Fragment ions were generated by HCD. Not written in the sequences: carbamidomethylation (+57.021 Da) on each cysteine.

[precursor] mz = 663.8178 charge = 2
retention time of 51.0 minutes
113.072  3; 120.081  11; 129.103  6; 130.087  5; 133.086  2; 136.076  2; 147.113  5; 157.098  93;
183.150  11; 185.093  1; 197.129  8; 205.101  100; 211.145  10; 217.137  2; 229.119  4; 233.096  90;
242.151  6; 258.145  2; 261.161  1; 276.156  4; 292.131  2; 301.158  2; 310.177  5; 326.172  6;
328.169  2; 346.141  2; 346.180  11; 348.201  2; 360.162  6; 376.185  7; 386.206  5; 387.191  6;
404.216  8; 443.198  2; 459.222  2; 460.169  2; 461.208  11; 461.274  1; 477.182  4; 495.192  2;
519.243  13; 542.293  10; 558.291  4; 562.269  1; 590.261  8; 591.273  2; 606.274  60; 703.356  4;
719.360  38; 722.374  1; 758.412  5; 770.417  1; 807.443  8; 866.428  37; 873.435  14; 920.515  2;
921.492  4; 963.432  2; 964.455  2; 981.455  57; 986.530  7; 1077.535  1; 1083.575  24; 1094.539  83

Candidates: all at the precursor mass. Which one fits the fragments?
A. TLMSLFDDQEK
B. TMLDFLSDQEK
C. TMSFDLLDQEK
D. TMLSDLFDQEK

Answer: B, TMLDFLSDQEK.

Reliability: 99%
Matched peaks: y1 (147.113) | y2 (276.156) | y3 (404.216) | y4 (519.243) | y5 (606.274) | y6 (719.360) | y7 (866.428) | y8 (981.455) | y9 (1094.539) | b2 (233.096) | b3 (346.180) | b4 (461.208) | y1-H2O (129.103) | y1-NH3 (130.087) | y2-H2O (258.145) | y3-H2O (386.206) | y3-NH3 (387.191) | b3-H2O (328.169) | b4-H2O (443.198) | b5-H2O (590.261) | b6-H2O (703.356) | a2 (205.101) | internal-LD (229.119) | internal-FL (261.161) | internal-MLD (360.162) | internal-LDF (376.185) | internal-SDQE (460.169) | F immonium (120.081)